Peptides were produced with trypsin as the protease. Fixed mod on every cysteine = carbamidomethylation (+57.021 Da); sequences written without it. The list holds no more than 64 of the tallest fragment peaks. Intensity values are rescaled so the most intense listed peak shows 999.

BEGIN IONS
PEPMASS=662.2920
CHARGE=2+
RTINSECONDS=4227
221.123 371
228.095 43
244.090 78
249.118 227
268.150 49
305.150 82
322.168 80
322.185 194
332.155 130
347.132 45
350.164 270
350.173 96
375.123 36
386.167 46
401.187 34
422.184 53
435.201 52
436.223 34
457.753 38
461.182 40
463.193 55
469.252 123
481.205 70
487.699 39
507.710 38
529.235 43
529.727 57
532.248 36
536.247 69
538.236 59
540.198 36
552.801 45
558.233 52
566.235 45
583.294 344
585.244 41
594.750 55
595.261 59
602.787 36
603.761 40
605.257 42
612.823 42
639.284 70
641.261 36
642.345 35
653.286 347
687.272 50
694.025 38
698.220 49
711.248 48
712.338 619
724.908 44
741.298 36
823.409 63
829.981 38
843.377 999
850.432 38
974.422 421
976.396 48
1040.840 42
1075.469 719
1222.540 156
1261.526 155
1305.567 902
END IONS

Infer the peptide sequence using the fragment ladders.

At charge 2+, a precursor m/z of 662.2920 gives a neutral mass of 1322.569 Da.

We read the y series from the C-terminus, starting from water plus a proton (19.018):
y2 322.185: +303.167 = a mass that would fit F + R
y3 469.252: +147.067 = F
y4 583.294: +114.042 = N
y5 712.338: +129.044 = E
y6 843.377: +131.039 = M
y7 974.422: +131.045 = M
y8 1075.469: +101.047 = T
y9 1222.540: +147.071 = F
The gap from the last y ion to the whole peptide (MH+) is 101.04, which corresponds to T

From a start of one proton (1.007), the b ions read from the N-terminal end:
b 350.173: +349.166 = a gap (residues unknown)
b 481.205: +131.032 = M
b 741.298: +260.093 = a mass that would fit E + M

These singly charged ions give only part of the sequence: TFTMMENF{303.167}.

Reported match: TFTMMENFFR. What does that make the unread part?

FR weighs 303.170, for the gap of 303.167.
Whole peptide: calculated 1322.579 Da, measured 1322.569.

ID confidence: 99%
Peak identities:
244.09: EN internal
322.19: y2
332.16: b3-H2O
350.17: b3
463.19: b4-H2O
469.25: y3
481.21: b4
529.24: y8-H2O(2+)
529.73: y8-NH3(2+)
538.24: y8(2+)
583.29: y4
653.29: parent-H2O(2+)
712.34: y5
741.30: b6
843.38: y6
974.42: y7
1075.47: y8
1222.54: y9